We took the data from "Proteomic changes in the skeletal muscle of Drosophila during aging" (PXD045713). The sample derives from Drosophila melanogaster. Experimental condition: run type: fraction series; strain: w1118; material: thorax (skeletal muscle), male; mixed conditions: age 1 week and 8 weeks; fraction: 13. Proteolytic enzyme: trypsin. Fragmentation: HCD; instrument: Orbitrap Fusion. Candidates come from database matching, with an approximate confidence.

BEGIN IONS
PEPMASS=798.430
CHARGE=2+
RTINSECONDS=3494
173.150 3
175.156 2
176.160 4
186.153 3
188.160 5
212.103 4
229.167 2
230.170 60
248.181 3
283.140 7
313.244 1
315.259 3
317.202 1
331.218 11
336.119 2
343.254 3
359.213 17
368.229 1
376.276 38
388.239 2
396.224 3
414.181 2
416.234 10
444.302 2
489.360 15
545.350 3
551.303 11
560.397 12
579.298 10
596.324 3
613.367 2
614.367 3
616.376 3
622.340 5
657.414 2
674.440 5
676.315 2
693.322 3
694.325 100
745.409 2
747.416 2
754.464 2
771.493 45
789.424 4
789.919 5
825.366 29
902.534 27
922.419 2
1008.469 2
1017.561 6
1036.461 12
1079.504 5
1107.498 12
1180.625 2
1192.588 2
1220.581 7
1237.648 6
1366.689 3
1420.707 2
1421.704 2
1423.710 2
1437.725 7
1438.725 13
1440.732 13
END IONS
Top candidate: [TMT6plex]-EGYDMPNALK[TMT6plex]
Chance of being right: 0.99
Also possible: n/a
Molecular formula: C65[13C]8H116N14[15N]2O21S; Calculated mass: 1594.8431 Da; Explained intensity: 83%; Bond coverage: 9 of 9; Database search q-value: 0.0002; Neutral mass: 1594.845 Da
Peak assignments:
212.10	int(PN)
230.17	intact tag
283.14	int(PNA)
331.22	a1
336.12	int(GYD)
359.21	b1
376.28	y1
388.24	a2
396.22	int(PNAL)
414.18	int(MPNA)
416.23	b2
489.36	y2
551.30	a3
560.40	y3
579.30	b3
657.41	y4-NH3
674.44	y4
676.32	b4-H2O
694.33	b4
754.46	y5-NH3
771.49	y5
789.42	p-H2O^2
789.92	p-NH3^2
825.37	b5
902.53	y6
922.42	b6
1008.47	a7
1017.56	y7
1036.46	b7
1079.50	a8
1107.50	b8
1180.63	y8
1192.59	a9
1220.58	b9
1237.65	y9